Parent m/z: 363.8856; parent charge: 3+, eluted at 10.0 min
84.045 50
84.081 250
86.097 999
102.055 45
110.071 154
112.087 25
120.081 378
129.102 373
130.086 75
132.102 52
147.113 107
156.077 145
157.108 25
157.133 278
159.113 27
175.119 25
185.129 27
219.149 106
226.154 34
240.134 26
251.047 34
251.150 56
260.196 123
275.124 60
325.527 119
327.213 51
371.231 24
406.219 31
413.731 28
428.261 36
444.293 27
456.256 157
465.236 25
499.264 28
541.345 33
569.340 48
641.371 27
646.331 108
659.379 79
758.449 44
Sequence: AIFVQRDLK (99%)
Modified residues: none | Molecular formula: C50H84N14O13 | Precursor error: +0.7 ppm | Matched intensity: 66% | Bond coverage: 5 of 8 | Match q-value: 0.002 | Residues whose order the peaks leave open: A1-I2, Q5-D7
Assignments:
84.045 50 immonium Q-NH3
84.081 250 immonium K-NH3
86.097 999 immonium L/I
102.055 45 unknown
110.071 154 unknown
112.087 25 immonium R-NH3
120.081 378 immonium F
129.102 373 y1-H2O+
130.086 75 y1-NH3+
132.102 52 unknown
147.113 107 y1+
156.077 145 unknown
157.108 25 unknown
157.133 278 a2+
159.113 27 unknown
175.119 25 unknown
185.129 27 b2+
219.149 106 unknown
226.154 34 unknown
240.134 26 unknown
251.047 34 unknown
251.150 56 unknown
260.196 123 y2+
275.124 60 unknown
325.527 119 unknown
327.213 51 unknown
371.231 24 unknown
406.219 31 unknown
413.731 28 unknown
428.261 36 unknown
444.293 27 unknown
456.256 157 unknown
465.236 25 unknown
499.264 28 internal VQRD
541.345 33 unknown
569.340 48 unknown
641.371 27 y5-H2O+
646.331 108 unknown
659.379 79 y5+
758.449 44 y6+

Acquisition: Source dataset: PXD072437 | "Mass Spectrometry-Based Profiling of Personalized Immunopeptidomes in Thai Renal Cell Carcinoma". Sample organism: Homo sapiens. No protease was added before measurement. The mass spectrometer used for acquisition was Q Exactive HF.